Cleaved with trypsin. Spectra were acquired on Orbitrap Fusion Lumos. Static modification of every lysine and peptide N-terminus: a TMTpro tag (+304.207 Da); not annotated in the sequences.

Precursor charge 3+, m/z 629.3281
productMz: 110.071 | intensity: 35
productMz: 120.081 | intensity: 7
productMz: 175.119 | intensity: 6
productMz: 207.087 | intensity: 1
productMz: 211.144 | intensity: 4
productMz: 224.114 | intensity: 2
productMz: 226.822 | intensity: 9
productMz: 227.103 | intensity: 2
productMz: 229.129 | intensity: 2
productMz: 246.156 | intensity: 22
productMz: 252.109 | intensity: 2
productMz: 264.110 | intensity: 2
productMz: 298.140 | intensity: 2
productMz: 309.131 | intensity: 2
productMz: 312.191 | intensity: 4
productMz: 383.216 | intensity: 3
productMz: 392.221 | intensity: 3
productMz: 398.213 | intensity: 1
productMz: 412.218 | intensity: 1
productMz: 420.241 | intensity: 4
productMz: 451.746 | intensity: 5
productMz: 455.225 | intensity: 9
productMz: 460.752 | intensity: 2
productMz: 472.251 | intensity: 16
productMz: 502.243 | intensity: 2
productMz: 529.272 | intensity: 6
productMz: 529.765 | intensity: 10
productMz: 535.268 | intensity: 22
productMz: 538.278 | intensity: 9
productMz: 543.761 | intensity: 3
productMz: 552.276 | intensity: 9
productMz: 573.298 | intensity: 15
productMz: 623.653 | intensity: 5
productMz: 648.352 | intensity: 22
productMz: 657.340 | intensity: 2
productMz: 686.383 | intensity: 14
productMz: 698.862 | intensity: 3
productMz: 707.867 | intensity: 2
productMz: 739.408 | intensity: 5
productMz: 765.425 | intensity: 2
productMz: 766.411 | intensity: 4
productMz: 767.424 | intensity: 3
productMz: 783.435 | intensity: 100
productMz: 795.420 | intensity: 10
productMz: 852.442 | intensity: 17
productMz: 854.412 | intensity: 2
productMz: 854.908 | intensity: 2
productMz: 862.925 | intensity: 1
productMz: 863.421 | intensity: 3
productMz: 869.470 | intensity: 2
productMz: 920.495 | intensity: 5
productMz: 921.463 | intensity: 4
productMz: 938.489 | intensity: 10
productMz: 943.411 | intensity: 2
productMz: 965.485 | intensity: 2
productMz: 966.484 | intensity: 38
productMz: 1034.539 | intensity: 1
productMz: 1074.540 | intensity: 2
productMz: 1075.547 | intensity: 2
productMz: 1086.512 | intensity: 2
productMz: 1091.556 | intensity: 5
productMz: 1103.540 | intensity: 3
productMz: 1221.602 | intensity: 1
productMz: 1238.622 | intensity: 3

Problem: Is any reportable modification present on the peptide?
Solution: No.

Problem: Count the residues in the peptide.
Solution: It contains 14 residues.

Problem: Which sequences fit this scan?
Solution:
1. DDLFGNHPLTPEAR, 99%

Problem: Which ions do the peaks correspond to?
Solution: [(175.119, "y1"), (246.156, "y2"), (472.251, "y4"), (573.298, "y5"), (686.383, "y6"), (783.435, "y7"), (392.221, "y7(2+)"), (920.495, "y8"), (460.752, "y8(2+)"), (1034.539, "y9"), (1091.556, "y10"), (1238.622, "y11"), (420.241, "b1"), (535.268, "b2"), (648.352, "b3"), (795.420, "b4"), (852.442, "b5"), (966.484, "b6"), (1103.540, "b7"), (552.276, "b7(2+)"), (657.340, "b9(2+)"), (707.867, "b10(2+)"), (229.129, "y2-NH3"), (455.225, "y4-NH3"), (765.425, "y7-H2O"), (766.411, "y7-NH3"), (383.216, "y7-H2O(2+)"), (451.746, "y8-H2O(2+)"), (1074.540, "y10-NH3"), (1221.602, "y11-NH3"), (1086.512, "b7-NH3"), (543.761, "b7-NH3(2+)"), (698.862, "b10-H2O(2+)"), (767.424, "a4"), (938.489, "a6"), (1075.547, "a7"), (623.653, "precursor-NH3(3+)"), (211.144, "int(PL)"), (224.114, "int(NH-CO)"), (227.103, "int(PE)"), (252.109, "int(NH)"), (298.140, "int(PEA)"), (309.131, "int(GNH)"), (312.191, "int(PLT)"), (110.071, "imm H"), (120.081, "imm F")]